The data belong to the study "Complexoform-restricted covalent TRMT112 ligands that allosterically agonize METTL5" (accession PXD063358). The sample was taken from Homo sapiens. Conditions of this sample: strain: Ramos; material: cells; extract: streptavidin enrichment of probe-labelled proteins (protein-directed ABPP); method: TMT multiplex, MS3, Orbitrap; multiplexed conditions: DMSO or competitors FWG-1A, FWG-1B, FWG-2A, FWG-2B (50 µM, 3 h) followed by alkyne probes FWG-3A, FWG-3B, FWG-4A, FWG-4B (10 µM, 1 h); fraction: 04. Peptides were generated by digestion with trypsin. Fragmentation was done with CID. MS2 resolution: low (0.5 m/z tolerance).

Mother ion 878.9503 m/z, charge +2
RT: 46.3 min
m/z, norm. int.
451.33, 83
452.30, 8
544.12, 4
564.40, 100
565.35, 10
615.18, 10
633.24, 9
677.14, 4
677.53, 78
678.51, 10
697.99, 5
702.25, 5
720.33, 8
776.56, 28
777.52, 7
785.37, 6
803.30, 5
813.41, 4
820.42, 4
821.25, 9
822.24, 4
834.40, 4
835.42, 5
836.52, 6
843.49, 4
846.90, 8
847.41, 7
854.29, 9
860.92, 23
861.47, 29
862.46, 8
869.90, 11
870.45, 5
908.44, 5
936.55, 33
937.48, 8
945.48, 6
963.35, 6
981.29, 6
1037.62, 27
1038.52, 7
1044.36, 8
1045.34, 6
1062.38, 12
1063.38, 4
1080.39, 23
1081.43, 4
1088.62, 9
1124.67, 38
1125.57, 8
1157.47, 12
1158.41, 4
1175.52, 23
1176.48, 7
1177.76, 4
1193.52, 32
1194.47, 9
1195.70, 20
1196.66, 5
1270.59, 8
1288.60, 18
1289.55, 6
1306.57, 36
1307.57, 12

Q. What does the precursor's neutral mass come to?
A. 1755.886 Da, calculated as (m/z − 1.00728) × 2.

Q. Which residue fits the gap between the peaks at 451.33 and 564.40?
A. Subtraction gives 113.07, which matches the residue mass of leucine or isoleucine (L/I) (113.08).

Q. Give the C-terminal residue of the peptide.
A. Residue: lysine (K).

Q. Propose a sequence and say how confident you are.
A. TEDSEASTC(+57.02)VIIK(+304.21) - 99%

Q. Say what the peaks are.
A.
mz,ion
564.40,y2
451.33,y1
677.53,y3
1124.67,y7
1306.57,b12
936.55,y5
1193.52,b11
776.56,y4
1037.62,y6
1175.52,b11-H2O
1080.39,b10
1195.70,y8
1288.60,b12-H2O
1062.38,b10-H2O
1307.57,b12 isotope
869.90,p-H2O++
678.51,y3 isotope
615.18,b6-H2O
565.35,y2 isotope
633.24,b6
821.25,b8
1194.47,b11 isotope
452.30,y1 isotope
937.48,y5 isotope
1125.57,y7 isotope
720.33,b7
1176.48,b11-H2O isotope
777.52,y4 isotope
1038.52,y6 isotope
1289.55,b12-H2O isotope
963.35,b9-H2O
981.29,b9
803.30,b8-H2O
1196.66,y8 isotope
702.25,b7-H2O
1081.43,b10 isotope
544.12,b5-H2O
1063.38,b10-H2O isotope
1177.76,y8-H2O
822.24,b8 isotope